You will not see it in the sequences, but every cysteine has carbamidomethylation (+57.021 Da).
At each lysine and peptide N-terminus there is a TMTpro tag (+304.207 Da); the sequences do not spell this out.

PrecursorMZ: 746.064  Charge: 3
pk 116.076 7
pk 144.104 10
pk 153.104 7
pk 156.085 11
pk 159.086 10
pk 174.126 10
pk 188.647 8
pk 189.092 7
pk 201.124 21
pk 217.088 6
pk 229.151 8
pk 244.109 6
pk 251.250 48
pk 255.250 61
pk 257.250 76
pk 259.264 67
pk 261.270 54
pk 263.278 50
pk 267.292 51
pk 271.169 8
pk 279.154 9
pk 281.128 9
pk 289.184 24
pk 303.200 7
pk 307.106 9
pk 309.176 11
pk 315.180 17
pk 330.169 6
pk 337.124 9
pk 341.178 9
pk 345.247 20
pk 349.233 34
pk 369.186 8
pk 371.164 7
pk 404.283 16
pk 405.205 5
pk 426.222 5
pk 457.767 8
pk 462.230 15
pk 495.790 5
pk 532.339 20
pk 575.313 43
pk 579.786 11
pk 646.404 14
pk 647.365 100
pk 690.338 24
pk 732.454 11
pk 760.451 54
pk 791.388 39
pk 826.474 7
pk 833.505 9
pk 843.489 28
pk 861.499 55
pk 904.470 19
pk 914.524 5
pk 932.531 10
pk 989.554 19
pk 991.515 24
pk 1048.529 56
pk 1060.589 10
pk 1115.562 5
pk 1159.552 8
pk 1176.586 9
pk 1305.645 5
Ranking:
  VQDLTAGAQGSLTDIGTER [0.99]
Mods: only the fixed ones
Elemental formula: C87[13C]7H159N25[15N]2O35
Calculated mass: 2235.1667 Da
Source protein: Alpha-taxilin (Txlna, G3H949)
Location: 485-503
Observed mass: 2235.170 Da
Order not shown by the fragments: T17-R19
Assigned peaks:
ion	m/z
internal-SL	201.124
y5-H2O 2+	279.154
b1	404.283
y3	405.205
y4	462.230
b2	532.339
y5	575.313
y11-H2O 2+	579.786
b3	647.365
y6	690.338
a4	732.454
b4	760.451
y7	791.388
a5	833.505
b5-H2O	843.489
b5	861.499
y8	904.470
b6-H2O	914.524
b6	932.531
b7	989.554
y9	991.515
y10	1048.529
b8	1060.589
y11-NH3	1159.552
y11	1176.586

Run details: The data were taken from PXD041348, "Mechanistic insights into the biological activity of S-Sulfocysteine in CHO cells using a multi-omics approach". Sample: Cricetulus griseus. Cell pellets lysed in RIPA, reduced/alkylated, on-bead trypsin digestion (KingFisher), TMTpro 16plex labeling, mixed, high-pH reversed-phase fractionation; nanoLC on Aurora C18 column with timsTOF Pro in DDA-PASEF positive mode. Experimental condition: run type: fraction series; strain: CHO-K1 GS; material: cells; extract: tryptic peptides, high pH reversed-phase fraction; fraction: fraction 2. Digestion protease: trypsin. Data were collected on timsTOF Pro.